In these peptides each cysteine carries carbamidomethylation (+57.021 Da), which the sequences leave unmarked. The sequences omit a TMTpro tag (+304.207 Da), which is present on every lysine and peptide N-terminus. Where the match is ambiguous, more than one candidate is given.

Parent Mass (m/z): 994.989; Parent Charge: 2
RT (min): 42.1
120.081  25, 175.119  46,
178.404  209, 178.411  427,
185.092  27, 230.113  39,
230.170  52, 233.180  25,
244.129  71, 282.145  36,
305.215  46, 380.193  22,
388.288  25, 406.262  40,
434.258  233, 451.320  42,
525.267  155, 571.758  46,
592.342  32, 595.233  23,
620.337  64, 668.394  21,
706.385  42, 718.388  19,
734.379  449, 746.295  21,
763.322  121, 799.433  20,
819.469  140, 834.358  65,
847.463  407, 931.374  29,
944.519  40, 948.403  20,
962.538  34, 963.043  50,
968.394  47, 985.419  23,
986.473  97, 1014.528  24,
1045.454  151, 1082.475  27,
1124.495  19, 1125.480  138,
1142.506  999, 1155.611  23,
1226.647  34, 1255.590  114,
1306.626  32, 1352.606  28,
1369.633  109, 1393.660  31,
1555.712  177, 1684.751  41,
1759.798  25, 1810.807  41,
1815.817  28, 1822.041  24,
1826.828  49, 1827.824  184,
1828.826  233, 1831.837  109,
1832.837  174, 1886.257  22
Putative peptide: EWNLPPNAPACMER
Probability: 99%
Next best: -
Explained intensity: 61% | Backbone bonds with an ion: 10 of 13 | Organism: Homo sapiens | Neutral mass: 1987.963 Da | Order not shown by the fragments: P9-A10, C11-E13
Ions assigned:
120.081  25 <n/a>, 175.119  46 <y1>,
178.404  209 <n/a>, 178.411  427 <n/a>,
185.092  27 <n/a>, 230.113  39 <n/a>,
230.170  52 <n/a>, 233.180  25 <n/a>,
244.129  71 <n/a>, 282.145  36 <n/a>,
305.215  46 <tag ion>, 380.193  22 <int PPNA>,
388.288  25 <n/a>, 406.262  40 <a1>,
434.258  233 <b1>, 451.320  42 <n/a>,
525.267  155 <n/a>, 571.758  46 <y10²⁺>,
592.342  32 <a2>, 595.233  23 <y4>,
620.337  64 <b2>, 668.394  21 <n/a>,
706.385  42 <a3>, 718.388  19 <n/a>,
734.379  449 <b3>, 746.295  21 <y6-NH3>,
763.322  121 <y6>, 799.433  20 <n/a>,
819.469  140 <a4>, 834.358  65 <y7>,
847.463  407 <b4>, 931.374  29 <y8-NH3>,
944.519  40 <b5>, 948.403  20 <y8>,
962.538  34 <n/a>, 963.043  50 <n/a>,
968.394  47 <n/a>, 985.419  23 <n/a>,
986.473  97 <prec-NH3²⁺>, 1014.528  24 <n/a>,
1045.454  151 <y9>, 1082.475  27 <n/a>,
1124.495  19 <y10-H2O>, 1125.480  138 <y10-NH3>,
1142.506  999 <y10>, 1155.611  23 <b7>,
1226.647  34 <b8>, 1255.590  114 <y11>,
1306.626  32 <n/a>, 1352.606  28 <y12-NH3>,
1369.633  109 <y12>, 1393.660  31 <n/a>,
1555.712  177 <y13>, 1684.751  41 <n/a>,
1759.798  25 <n/a>, 1810.807  41 <n/a>,
1815.817  28 <n/a>, 1822.041  24 <n/a>,
1826.828  49 <n/a>, 1827.824  184 <n/a>,
1828.826  233 <n/a>, 1831.837  109 <n/a>,
1832.837  174 <n/a>, 1886.257  22 <n/a>

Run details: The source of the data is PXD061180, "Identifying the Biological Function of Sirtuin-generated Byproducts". The specimen is from Homo sapiens. Experimental condition: strain: HCT116; material: cell lysate; extract: soluble fraction after 48-58 °C heat gradient; multiplexed treatments: water control, O-acetyl-ADP-ribose, ADP-ribose, nicotinamide, NAD, AMP (1 mM each). Protein cleavage by trypsin. Fragment spectra were generated by HCD and measured on Orbitrap Fusion Lumos.